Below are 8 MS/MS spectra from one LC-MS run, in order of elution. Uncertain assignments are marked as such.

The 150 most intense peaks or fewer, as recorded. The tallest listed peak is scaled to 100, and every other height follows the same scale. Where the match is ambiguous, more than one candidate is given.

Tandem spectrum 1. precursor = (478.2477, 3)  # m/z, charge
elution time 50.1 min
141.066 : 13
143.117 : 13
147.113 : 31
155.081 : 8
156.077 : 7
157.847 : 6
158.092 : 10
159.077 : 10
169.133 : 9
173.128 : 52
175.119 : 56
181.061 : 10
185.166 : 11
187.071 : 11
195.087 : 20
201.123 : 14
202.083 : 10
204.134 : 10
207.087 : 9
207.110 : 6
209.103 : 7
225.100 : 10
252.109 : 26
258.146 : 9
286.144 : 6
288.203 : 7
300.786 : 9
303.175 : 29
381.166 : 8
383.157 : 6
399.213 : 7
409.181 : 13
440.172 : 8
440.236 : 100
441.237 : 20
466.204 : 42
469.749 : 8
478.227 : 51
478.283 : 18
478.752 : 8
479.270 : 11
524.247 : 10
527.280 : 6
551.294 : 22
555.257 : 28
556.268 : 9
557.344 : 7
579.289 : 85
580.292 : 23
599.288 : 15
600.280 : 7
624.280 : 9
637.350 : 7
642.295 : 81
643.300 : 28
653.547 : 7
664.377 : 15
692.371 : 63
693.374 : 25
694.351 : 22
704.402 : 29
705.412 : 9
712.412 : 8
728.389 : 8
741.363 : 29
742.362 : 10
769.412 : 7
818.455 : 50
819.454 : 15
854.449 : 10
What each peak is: 175.119 [y1+ +R]; 303.175 [y3+ +GA]; 440.236 [y4+ +H]; 555.257 [y5+ +N[+0.9840]]; 642.295 [y6+ +S]; 741.363 [y7+ +V]; 854.449 [y8+ +L]; 195.087 [b2+ +HG]; 409.181 [b4+ +VD]; 466.204 [b5+ +G]; 579.289 [b6+ +I]; 692.371 [b7+ +L]; 158.092 [y1-NH3+]; 624.280 [y6-H2O+]; 551.294 [a6+]; 664.377 [a7+]; 441.237 [y4+ isotope]; 580.292 [b6+ isotope]; 643.300 [y6+ isotope]; 693.374 [b7+ isotope]; 742.362 [y7+ isotope]
Ranking:
1. HGVDGILVSN[+0.9840]HGAR [confident]
Calculated mass: 1431.7219 Da
Backbone bonds with an ion: 10 of 13
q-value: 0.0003
Order taken from the database: H1-G2, V3-D4, G12-A13

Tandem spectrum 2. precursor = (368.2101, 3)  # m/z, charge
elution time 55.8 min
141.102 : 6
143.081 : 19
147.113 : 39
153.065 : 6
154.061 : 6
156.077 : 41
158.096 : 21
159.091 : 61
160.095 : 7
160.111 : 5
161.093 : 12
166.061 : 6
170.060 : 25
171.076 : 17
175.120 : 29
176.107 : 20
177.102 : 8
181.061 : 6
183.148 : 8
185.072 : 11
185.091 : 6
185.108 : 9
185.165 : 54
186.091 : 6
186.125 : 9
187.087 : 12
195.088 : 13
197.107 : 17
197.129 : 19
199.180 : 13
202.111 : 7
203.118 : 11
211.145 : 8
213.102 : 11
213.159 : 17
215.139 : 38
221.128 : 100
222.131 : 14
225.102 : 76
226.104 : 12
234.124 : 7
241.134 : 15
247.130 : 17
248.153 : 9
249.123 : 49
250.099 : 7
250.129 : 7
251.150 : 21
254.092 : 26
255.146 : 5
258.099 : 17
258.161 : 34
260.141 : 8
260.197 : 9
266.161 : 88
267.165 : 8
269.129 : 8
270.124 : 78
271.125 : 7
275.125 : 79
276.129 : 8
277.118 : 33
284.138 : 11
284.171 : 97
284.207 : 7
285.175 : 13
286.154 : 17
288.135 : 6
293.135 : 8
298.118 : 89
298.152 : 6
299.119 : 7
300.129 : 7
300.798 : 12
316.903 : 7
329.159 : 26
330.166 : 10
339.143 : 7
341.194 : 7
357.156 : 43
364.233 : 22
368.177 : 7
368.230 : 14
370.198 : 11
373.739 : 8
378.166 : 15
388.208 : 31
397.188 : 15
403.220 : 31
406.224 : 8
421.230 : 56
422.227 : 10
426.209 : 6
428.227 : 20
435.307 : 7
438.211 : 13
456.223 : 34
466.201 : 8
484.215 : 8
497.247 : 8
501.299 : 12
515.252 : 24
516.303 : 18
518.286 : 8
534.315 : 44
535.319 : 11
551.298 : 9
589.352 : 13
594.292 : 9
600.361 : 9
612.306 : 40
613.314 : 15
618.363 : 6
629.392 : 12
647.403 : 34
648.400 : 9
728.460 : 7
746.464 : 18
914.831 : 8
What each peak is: 147.113 [y1+ +K]; 284.171 [y2+ +H]; 421.230 [y3+ +H]; 534.315 [y4+ +L]; 647.403 [y5+ +I]; 746.464 [y6+ +V]; 373.739 [y6++]; 171.076 [b2+ +ST[-18.0106]]; 357.156 [b3+ +W]; 456.223 [b4+ +V]; 266.161 [y2-H2O+]; 403.220 [y3-H2O+]; 516.303 [y4-H2O+]; 153.065 [b2-H2O+]; 339.143 [b3-H2O+]; 438.211 [b4-H2O+]; 551.298 [b5-H2O+]; 143.081 [a2+]; 329.159 [a3+]; 428.227 [a4+]; 364.233 [ILH internal]; 388.208 [LHH internal]; 159.091 [Imm-W]; 160.095 [Imm-W isotope]; 267.165 [y2-H2O+ isotope]; 285.175 [y2+ isotope]; 535.319 [y4+ isotope]
Ranking:
1. ST[-18.0106]WVILHHK [tentative]
2. S[-18.0106]TWVILHHK [doubtful]

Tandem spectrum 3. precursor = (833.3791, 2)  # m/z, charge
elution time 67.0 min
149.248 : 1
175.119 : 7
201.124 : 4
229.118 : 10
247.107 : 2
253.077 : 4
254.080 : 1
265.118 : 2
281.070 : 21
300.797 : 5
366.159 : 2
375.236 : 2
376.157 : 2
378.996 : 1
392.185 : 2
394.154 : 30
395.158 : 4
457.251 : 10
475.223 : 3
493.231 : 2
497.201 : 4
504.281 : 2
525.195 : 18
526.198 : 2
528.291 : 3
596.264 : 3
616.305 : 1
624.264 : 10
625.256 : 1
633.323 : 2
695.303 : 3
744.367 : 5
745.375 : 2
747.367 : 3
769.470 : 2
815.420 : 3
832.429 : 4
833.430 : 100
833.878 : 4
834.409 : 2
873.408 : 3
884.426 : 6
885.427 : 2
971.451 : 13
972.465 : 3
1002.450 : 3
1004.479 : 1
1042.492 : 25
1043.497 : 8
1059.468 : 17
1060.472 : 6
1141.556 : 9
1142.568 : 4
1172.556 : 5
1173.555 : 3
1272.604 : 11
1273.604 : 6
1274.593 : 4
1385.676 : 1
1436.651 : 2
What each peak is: 175.119 [y1+ +R]; 375.236 [y3+ +SI]; 504.281 [y4+ +E]; 633.323 [y5+ +E]; 747.367 [y6+ +N]; 884.426 [y7+ +H]; 971.451 [y8+ +S]; 1042.492 [y9+ +A]; 1141.556 [y10+ +V]; 1272.604 [y11+ +M]; 1385.676 [y12+ +L]; 281.070 [b2+ +C[+39.9949]H]; 394.154 [b3+ +L]; 525.195 [b4+ +M]; 624.264 [b5+ +V]; 695.303 [b6+ +A]; 253.077 [a2+]; 366.159 [a3+]; 497.201 [a4+]; 201.124 [SI internal]; 254.080 [a2+ isotope]; 395.158 [b3+ isotope]; 526.198 [b4+ isotope]; 885.427 [y7+ isotope]; 1043.497 [y9+ isotope]; 1142.568 [y10+ isotope]; 1273.604 [y11+ isotope]
Ranking:
1. C[+39.9949]HLMVASHNEESIR [leaning]

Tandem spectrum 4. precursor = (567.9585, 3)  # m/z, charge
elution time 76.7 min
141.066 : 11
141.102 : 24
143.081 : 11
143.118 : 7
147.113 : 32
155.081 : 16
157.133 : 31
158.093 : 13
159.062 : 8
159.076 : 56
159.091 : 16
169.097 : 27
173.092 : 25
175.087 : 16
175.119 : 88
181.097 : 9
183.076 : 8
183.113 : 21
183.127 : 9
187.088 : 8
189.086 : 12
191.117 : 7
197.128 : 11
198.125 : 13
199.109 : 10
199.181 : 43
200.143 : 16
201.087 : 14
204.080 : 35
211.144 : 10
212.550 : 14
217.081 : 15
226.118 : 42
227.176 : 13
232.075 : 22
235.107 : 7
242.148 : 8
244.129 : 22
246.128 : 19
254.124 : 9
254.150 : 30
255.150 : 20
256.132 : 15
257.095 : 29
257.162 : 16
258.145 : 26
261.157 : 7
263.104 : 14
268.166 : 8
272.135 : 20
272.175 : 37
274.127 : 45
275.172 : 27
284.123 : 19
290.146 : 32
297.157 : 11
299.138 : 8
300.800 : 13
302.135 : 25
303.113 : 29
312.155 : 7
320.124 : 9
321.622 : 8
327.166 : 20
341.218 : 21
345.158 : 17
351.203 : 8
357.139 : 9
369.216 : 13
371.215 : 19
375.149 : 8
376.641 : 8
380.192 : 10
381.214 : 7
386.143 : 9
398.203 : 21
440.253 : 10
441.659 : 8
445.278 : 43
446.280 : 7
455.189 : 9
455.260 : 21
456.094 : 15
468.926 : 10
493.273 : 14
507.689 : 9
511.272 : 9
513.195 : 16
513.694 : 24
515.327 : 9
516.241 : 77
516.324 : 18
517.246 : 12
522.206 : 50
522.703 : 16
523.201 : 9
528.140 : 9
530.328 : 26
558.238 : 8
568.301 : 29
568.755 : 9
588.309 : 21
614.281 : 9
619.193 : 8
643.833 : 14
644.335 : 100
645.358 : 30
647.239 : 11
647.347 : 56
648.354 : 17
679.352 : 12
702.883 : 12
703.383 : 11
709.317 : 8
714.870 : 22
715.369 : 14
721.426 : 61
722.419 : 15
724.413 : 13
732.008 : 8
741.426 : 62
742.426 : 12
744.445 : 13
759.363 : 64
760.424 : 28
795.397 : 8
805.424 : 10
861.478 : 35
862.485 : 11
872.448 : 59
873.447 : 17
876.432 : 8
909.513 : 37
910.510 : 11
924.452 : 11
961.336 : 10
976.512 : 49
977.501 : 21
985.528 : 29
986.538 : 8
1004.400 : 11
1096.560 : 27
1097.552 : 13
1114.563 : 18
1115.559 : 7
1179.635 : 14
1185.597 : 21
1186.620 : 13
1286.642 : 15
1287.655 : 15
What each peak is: 175.119 [y1+ +R]; 290.146 [y2+ +D]; 516.241 [y4+ +PE]; 644.335 [y5+ +K]; 759.363 [y6+ +D]; 380.192 [y6++]; 872.448 [y7+ +L]; 985.528 [y8+ +I]; 493.273 [y8++]; 1114.563 [y9+ +T[+27.9949]]; 1185.597 [y10+ +A]; 1286.642 [y11+ +T]; 643.833 [y11++]; 679.352 [y12++ +A]; 714.870 [y13++ +A]; 274.127 [b2+ +LC[+57.0215]]; 345.158 [b3+ +A]; 1186.620 [b11+]; 158.093 [y1-NH3+]; 272.135 [y2-H2O+]; 1096.560 [y9-H2O+]; 246.128 [a2+]; 226.118 [AAT-H2O internal]; 244.129 [AAT internal]; 284.123 [TAT[+27.9949]-H2O internal]; 302.135 [TAT[+27.9949] internal]; 303.113 [C[+57.0215]AA internal]; 517.246 [y4+ isotope]; 715.369 [y13++ isotope]; 873.447 [y7+ isotope]; 986.538 [y8+ isotope]; 1115.559 [y9+ isotope]; 1287.655 [y11+ isotope]
Ranking:
1. LC[+57.0215]AATAT[+27.9949]ILDKPEDR [leaning]
2. LC[+57.0215]AAT[+27.9949]ATILDKPEDR [doubtful]

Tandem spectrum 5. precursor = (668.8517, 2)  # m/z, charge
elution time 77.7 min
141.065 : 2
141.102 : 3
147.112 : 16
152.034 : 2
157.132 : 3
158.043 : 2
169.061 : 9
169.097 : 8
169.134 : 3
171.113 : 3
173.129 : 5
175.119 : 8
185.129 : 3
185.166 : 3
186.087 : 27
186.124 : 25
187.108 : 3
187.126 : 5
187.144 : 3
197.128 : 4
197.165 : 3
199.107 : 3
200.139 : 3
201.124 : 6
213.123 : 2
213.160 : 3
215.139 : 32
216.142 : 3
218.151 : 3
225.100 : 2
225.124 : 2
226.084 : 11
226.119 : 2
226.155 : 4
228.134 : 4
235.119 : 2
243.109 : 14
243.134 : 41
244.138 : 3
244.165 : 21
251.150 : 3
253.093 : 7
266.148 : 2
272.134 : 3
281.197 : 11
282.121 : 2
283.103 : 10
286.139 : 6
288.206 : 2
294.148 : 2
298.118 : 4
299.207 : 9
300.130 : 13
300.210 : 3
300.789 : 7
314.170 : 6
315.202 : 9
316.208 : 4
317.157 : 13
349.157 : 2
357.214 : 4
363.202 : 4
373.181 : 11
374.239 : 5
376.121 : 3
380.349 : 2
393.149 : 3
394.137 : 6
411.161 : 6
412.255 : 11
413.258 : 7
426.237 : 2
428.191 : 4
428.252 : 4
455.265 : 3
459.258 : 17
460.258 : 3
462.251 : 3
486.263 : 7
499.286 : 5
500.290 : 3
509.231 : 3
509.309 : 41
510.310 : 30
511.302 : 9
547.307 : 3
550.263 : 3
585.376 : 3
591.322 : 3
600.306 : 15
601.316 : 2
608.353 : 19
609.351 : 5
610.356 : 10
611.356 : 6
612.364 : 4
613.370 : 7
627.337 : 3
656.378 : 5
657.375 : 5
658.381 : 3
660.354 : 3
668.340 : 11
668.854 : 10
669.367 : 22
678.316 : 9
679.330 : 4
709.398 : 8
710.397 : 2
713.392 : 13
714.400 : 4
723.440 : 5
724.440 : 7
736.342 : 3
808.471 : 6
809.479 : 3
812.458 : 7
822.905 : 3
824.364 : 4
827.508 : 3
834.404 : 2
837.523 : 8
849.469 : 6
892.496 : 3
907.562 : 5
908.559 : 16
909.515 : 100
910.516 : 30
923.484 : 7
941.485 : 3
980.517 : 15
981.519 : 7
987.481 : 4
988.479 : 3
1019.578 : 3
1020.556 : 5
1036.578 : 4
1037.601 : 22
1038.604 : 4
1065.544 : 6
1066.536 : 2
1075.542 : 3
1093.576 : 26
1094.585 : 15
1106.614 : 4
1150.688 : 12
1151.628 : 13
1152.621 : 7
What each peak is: 175.119 [y1+ +R]; 272.134 [y2+ +N[-17.0265]]; 373.181 [y3+ +T]; 486.263 [y4+ +I]; 600.306 [y5+ +N]; 713.392 [y6+ +L]; 812.458 [y7+ +V]; 909.515 [y8+ +P]; 455.265 [y8++]; 1151.628 [y10+ +NQ]; 186.087 [b2+ +GQ]; 300.130 [b3+ +N]; 428.191 [b4+ +Q]; 892.496 [y8-NH3+]; 1019.578 [y9-H2O+]; 1020.556 [y9-NH3+]; 169.061 [b2-NH3+]; 282.121 [b3-H2O+]; 283.103 [b3-NH3+]; 411.161 [b4-NH3+]; 834.404 [b8-NH3+]; 668.854 [prec++]; 714.400 [y6+ isotope]; 910.516 [y8+ isotope]
Ranking:
1. GQNQPVLNITN[-17.0265]R [leaning]

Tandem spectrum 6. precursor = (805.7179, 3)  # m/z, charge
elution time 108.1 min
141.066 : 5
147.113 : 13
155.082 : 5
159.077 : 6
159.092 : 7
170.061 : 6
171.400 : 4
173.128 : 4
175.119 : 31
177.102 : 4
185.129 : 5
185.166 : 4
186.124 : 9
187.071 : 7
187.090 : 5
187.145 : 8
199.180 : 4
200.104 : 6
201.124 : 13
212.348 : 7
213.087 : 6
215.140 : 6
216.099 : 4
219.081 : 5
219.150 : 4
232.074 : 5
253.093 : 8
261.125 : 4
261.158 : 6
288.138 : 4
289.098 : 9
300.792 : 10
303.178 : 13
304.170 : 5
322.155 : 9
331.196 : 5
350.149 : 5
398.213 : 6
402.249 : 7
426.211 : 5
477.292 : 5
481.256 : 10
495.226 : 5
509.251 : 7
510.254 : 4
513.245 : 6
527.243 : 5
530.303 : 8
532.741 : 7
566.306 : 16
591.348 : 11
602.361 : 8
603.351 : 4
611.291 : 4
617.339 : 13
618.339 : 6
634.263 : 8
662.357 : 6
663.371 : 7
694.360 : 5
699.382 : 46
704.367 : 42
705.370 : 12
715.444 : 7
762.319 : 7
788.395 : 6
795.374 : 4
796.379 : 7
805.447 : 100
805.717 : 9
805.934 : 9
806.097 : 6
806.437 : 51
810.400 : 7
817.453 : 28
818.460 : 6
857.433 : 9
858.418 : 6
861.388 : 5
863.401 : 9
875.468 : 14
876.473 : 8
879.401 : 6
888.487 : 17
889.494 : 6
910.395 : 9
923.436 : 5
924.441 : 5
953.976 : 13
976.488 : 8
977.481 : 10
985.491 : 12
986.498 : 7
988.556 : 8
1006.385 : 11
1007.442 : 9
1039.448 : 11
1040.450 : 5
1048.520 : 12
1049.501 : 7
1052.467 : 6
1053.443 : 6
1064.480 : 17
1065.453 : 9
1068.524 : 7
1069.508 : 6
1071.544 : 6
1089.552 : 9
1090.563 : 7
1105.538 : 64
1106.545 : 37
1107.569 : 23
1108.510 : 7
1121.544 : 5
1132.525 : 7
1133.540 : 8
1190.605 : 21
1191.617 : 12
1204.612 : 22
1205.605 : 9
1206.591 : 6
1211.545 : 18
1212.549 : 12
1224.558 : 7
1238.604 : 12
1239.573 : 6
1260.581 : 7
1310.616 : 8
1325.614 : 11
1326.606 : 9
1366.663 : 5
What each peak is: 175.119 [y1+ +R]; 303.178 [y2+ +Q]; 530.303 [y4+ +NI]; 617.339 [y5+ +S]; 704.367 [y6+ +S]; 817.453 [y7+ +L]; 888.487 [y8+ +A]; 1048.520 [y9+ +C[+57.0215]]; 1105.538 [y10+ +G]; 1204.612 [y11+ +V]; 810.400 [y15++]; 261.158 [b2+ +FL]; 398.213 [b3+ +H]; 513.245 [b4+ +D]; 879.401 [b8+]; 1064.480 [b10+ +QG]; 532.741 [b10++]; 1211.545 [b11+ +F]; 1310.616 [b12+ +V]; 861.388 [b8-H2O+]; 805.717 [prec+++]; 289.098 [GC[+57.0215]A internal]; 618.339 [y5+ isotope]; 705.370 [y6+ isotope]; 818.460 [y7+ isotope]; 889.494 [y8+ isotope]; 1106.545 [y10+ isotope]; 1205.605 [y11+ isotope]; 1212.549 [b11+ isotope]
Ranking:
1. FLHDPDAT[-18.0106]QGFVGC[+57.0215]ALSSNIQR [tentative]
2. FLHDPD[-18.0106]ATQGFVGC[+57.0215]ALSSNIQR [doubtful]

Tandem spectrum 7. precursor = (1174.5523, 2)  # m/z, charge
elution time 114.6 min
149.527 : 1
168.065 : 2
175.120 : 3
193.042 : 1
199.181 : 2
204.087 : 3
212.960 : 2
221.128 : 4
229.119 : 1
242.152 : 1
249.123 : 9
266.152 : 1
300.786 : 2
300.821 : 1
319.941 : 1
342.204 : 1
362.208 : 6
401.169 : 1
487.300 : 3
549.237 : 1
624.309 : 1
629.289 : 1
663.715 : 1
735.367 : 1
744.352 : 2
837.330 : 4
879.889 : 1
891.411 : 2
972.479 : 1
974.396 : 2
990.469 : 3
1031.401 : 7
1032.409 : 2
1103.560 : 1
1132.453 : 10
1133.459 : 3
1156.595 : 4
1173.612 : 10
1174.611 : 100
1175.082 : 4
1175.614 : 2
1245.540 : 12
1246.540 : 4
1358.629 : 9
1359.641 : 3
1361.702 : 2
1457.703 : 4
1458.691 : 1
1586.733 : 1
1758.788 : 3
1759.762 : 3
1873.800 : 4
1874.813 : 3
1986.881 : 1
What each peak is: 175.120 [y1+ +R]; 549.237 [y5+]; 837.330 [y7+ +C[+57.0215]Q]; 974.396 [y8+ +H]; 1031.401 [y9+ +G]; 1132.453 [y10+ +T]; 1245.540 [y11+ +I]; 1358.629 [y12+ +I]; 1457.703 [y13+ +V]; 1586.733 [y14+ +E]; 1758.788 [y16+ +GD]; 879.889 [y16++]; 1873.800 [y17+ +D]; 1986.881 [y18+ +L]; 249.123 [b2+ +TF]; 362.208 [b3+ +L]; 891.411 [b8+]; 990.469 [b9+ +V]; 1103.560 [b10+ +I]; 744.352 [b7-H2O+]; 972.479 [b9-H2O+]; 221.128 [a2+]; 229.119 [LD internal]; 342.204 [LLD internal]; 401.169 [LDGD internal]; 1032.409 [y9+ isotope]; 1133.459 [y10+ isotope]; 1246.540 [y11+ isotope]; 1359.641 [y12+ isotope]; 1874.813 [y17+ isotope]
Ranking:
1. TFLLDGDEVIITGHC[+57.0215]QGD[-18.0106]GYR [fairly confident]
Calculated mass: 2347.0903 Da
Backbone bonds with an ion: 14 of 20
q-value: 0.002
Order taken from the database: T1-F2, G6-D7, C15-Q16, G17-Y20

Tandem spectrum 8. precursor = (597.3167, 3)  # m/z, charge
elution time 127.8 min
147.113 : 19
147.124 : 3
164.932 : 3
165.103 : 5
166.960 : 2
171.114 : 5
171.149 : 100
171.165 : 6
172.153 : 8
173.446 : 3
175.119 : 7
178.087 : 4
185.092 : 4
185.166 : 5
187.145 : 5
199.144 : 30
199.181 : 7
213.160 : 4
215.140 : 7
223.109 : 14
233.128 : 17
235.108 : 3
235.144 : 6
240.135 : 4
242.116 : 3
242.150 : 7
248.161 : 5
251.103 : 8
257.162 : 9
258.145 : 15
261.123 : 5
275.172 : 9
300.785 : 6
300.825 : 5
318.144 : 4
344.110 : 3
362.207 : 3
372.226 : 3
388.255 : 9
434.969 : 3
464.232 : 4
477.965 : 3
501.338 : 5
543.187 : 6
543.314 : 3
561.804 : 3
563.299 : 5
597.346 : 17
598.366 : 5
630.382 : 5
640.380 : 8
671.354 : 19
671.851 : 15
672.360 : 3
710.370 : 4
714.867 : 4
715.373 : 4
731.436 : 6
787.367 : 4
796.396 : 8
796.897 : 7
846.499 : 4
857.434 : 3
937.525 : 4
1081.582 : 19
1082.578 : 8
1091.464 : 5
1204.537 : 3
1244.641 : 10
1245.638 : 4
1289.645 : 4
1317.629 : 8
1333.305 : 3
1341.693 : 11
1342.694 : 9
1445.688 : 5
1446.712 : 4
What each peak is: nothing assigned
Ranking: no reliable match

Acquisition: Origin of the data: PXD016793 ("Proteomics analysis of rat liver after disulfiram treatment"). Organism: Rattus norvegicus. Sample conditions: strain: Sprague-Dawley; material: liver; treatment: none (standard diet alone); dose: 0 mg/kg body weight; medium: standard diet; time: 12 weeks. enzyme=trypsin. The peptide ions were fragmented by HCD; the mass spectrometer was Q Exactive.